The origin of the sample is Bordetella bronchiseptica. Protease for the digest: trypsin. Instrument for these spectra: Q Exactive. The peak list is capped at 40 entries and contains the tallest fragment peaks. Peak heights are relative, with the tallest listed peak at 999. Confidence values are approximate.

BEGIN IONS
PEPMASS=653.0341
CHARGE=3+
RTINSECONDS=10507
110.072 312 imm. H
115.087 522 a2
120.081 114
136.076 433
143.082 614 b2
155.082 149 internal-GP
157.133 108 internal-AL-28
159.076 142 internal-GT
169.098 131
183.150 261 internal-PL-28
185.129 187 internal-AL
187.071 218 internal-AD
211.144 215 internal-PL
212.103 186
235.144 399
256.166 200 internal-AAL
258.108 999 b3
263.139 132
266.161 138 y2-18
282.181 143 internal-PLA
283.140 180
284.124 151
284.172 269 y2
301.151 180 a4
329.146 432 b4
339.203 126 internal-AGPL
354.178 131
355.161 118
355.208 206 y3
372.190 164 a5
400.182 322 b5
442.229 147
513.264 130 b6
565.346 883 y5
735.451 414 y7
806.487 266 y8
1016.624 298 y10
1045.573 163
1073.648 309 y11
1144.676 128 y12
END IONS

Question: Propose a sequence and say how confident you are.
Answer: AADAALAAGTAGPLAGIPIAHK
Match probability: 99%

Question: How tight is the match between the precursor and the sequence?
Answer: Expected m/z 653.0337; deviation +0.6 ppm.

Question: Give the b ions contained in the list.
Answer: b2, b3, b4, b5 and b6.